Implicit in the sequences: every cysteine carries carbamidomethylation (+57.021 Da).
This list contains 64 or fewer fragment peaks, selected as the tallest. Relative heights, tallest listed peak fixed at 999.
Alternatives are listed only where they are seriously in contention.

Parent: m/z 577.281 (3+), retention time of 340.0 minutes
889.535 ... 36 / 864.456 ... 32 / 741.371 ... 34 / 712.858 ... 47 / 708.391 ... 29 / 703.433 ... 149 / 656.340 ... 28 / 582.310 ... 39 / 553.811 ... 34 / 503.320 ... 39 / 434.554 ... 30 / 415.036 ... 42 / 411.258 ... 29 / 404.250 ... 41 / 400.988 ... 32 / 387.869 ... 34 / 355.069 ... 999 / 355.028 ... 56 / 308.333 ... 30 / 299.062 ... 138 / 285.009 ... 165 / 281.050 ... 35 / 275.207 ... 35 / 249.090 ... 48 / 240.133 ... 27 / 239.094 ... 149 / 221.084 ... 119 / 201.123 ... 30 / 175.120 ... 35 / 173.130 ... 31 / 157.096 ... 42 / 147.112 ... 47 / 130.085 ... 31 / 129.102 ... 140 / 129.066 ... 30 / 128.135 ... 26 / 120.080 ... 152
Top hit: M(ox)TGGGFGGCSVSLVEKK
Reliability: secure
Modified residues: oxidation on M1; Calculated monoisotopic mass: 1728.8175 Da; Intensity explained: 28%; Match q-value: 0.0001; Source protein: Galactokinase (TRIADDRAFT_53667, B3RPU6); Observed mass: 1728.821 Da
Labelled peaks:
  120.080 Imm-F
  129.102 y1-H2O
  130.085 y1-NH3
  147.112 y1
  249.090 b2
  275.207 y2
  404.250 y3
  503.320 y4
  582.310 y11^2
  703.433 y6
  712.858 y14^2
  741.371 y15^2
  889.535 y8

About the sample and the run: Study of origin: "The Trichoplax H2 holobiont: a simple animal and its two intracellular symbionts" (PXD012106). organism=Trichoplax sp. H2. The sample: material: whole animals. Peptides were generated by digestion with trypsin. Measured on Q Exactive (HCD).